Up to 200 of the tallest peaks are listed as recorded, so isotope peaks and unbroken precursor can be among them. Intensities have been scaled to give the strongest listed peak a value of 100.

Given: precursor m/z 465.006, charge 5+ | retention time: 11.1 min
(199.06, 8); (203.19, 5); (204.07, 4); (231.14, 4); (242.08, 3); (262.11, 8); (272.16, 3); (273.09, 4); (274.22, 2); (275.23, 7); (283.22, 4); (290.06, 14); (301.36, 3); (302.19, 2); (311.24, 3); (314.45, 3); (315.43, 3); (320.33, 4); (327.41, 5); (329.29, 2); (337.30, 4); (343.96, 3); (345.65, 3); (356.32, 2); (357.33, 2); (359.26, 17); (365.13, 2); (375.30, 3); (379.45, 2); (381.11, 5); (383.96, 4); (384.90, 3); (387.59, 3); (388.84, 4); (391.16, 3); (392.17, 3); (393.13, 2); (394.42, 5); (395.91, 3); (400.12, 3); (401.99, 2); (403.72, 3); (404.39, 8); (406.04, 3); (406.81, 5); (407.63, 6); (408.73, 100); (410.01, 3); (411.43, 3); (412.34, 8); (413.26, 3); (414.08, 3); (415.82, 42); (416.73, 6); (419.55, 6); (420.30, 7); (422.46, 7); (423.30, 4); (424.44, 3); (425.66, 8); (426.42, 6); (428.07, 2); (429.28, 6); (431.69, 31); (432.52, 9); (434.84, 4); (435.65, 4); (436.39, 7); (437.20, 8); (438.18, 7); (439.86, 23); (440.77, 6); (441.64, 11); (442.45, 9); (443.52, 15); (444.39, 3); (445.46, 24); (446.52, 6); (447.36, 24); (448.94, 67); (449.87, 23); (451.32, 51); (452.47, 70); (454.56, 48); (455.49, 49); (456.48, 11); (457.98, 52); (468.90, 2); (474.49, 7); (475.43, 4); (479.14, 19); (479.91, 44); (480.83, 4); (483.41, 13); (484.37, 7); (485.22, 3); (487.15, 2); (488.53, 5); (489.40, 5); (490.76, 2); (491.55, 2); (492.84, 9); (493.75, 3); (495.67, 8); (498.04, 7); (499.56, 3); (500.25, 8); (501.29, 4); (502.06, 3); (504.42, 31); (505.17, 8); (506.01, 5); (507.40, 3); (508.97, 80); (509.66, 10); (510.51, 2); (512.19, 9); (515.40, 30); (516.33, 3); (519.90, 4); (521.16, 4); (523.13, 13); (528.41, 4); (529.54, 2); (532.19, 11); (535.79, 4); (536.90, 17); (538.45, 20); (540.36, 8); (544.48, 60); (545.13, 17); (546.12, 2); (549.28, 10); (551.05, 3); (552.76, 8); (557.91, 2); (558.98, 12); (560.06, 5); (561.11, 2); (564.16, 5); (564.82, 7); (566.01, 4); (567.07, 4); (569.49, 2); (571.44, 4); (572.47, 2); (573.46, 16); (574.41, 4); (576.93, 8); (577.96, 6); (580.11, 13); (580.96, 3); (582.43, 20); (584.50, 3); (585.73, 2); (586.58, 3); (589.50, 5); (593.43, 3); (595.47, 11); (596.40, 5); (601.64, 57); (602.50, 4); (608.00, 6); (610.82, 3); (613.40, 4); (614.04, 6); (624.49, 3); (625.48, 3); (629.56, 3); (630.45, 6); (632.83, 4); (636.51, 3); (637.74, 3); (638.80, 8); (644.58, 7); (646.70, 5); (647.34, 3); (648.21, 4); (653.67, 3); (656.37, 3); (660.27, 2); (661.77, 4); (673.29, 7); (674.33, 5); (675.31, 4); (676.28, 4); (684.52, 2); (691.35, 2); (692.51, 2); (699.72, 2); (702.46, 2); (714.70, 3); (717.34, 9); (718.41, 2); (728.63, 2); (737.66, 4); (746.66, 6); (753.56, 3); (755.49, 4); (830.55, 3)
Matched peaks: 262.11: a2+; 290.06: b2+; 359.26: y7++; 415.82: y8++; 431.69: b11+++; 451.32: y9++; 455.49: b12+++; 479.91: y10++; 483.41: y5+; 512.19: y15+++; 515.40: y11++; 544.48: y16+++; 580.11: y12++; 582.43: b10++ or y17+++; 601.64: y18+++; 717.34: y7+; 718.41: y7+ 13C
Peptide call: C(cam)ETEGNPHTHEAGALSM(ox)AHAGK
Certainty: probable
Bond coverage: 11 of 21
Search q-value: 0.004
Protein's organism: Bacillus subtilis
Precursor neutral mass: 2319.994 Da
Order not fixed by the main ion series: C1-E2, T3-E4, G5-N6, H8-H10, S16-M17, A18-K22

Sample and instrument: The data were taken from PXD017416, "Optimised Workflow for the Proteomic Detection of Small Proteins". The sample under study is from Bacillus subtilis subsp. subtilis str. 168. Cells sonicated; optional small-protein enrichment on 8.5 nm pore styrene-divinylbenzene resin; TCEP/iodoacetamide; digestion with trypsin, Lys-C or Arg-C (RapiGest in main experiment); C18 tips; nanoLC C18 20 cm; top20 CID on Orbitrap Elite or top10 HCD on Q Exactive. Recorded for this sample: strain: 168 trp+; material: cells (intracellular proteins); extract: Lys-C digest; method: LTQ Orbitrap Elite, CID. The peptides result from digestion with trypsin. Peptides were fragmented with CID. Low-resolution MS/MS; allow 0.5 m/z on fragment masses.